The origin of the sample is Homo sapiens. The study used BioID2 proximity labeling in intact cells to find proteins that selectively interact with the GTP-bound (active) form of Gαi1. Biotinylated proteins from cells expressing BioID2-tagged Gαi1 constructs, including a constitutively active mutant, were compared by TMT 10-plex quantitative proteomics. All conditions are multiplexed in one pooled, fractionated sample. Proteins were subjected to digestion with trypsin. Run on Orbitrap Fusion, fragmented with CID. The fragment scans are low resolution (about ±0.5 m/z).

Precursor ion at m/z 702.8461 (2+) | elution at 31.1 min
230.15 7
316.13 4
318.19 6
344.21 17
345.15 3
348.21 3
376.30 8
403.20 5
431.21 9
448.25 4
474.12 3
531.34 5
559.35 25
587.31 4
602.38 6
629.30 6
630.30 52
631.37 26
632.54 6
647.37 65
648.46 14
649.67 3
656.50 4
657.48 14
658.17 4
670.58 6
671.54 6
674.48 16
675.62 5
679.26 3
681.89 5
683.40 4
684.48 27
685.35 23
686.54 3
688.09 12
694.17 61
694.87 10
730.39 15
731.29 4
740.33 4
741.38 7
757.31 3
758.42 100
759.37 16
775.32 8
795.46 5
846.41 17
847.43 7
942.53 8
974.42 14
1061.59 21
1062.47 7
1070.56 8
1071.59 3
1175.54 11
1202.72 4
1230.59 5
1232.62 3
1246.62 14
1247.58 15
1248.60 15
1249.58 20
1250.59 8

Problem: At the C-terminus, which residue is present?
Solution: The residue is arginine (R).

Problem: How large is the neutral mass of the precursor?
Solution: It is 1403.678 Da, since (m/z − 1.00728) × 2 gives that value.

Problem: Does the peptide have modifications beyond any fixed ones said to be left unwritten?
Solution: Yes, as follows: a TMT 6/10/11-plex tag on the N-terminus and carbamidomethylation on C9.

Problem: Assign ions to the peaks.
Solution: 318.19 [y(2)-NH3], 344.21 [b(1)], 403.20 [a(2)], 431.21 [b(2)], 559.35 [b(3)], 602.38 [a(4)], 629.30 [y(5)-H2O], 630.30 [b(4)], 631.37 [b(4) iso1], 647.37 [y(5)], 648.46 [y(5) iso1], 694.17 [p-H2O 2+], 730.39 [a(5)], 740.33 [b(5)-H2O], 741.38 [b(5)-NH3], 757.31 [y(6)-H2O], 758.42 [b(5)], 759.37 [b(5) iso1], 775.32 [y(6)], 846.41 [y(7)], 847.43 [y(7) iso1], 942.53 [b(7)], 974.42 [y(8)], 1061.59 [y(9)], 1062.47 [y(9) iso1], 1070.56 [b(8)], 1071.59 [b(8) iso1], 1230.59 [b(9)]

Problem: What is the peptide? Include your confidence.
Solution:
1. (tmt)-NSQAQPSQC(cam)R, 0.99

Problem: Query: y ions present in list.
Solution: y5, y6, y7, y8 and y9.

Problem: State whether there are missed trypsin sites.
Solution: It has none.